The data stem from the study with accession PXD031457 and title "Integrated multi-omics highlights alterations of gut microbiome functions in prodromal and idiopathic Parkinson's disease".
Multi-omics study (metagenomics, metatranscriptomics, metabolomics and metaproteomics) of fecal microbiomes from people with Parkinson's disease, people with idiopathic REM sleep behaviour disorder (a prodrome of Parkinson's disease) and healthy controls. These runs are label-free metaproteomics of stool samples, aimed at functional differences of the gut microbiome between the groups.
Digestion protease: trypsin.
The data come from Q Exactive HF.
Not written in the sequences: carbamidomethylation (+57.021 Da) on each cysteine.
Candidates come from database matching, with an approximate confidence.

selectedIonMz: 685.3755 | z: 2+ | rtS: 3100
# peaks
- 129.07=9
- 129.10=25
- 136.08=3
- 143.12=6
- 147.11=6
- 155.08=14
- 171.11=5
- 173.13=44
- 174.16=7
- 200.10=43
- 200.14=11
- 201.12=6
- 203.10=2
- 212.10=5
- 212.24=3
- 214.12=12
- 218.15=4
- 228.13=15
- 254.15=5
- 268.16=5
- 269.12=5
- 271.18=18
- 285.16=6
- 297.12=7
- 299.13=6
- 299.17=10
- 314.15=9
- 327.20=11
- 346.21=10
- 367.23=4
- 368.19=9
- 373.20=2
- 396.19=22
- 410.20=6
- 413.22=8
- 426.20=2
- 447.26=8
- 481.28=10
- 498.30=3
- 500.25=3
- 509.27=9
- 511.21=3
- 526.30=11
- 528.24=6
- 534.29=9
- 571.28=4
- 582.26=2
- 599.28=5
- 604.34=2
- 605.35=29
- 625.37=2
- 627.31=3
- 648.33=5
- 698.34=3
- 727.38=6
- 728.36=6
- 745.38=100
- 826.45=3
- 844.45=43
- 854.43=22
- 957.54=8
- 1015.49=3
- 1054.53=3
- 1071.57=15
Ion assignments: 147.11: y1 | 218.15: y2 | 346.21: y4 | 447.26: y5 | 534.29: y6 | 648.33: y7 | 745.38: y8 | 373.20: y8²⁺ | 844.45: y9 | 957.54: y10 | 1071.57: y11 | 129.07: b2 | 200.10: b3 | 299.17: b4 | 413.22: b5 | 526.30: b6 | 625.37: b7 | 129.10: y1-H2O | 200.14: y2-H2O | 201.12: y2-NH3 | 271.18: y3-H2O | 727.38: y8-H2O | 728.36: y8-NH3 | 826.45: y9-H2O | 396.19: b5-NH3 | 509.27: b6-NH3 | 498.30: a6 | 143.12: internal AV-CO | 171.11: internal AV | 212.10: internal PN | 214.12: internal VN | 228.13: internal NI | 285.16: internal AVN | 299.13: internal PNS | 327.20: internal VNI
Proposed sequence: AGAVNIVPNSTGAAK (confidence 99%)
PTMs: none
Formula: C58H100N18O20
Calculated monoisotopic mass: 1368.7361 Da
Bonds covered: 12 of 14
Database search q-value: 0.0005
Neutral mass: 1368.736 Da
Residues the ladder does not order: A1-G2, G12-A13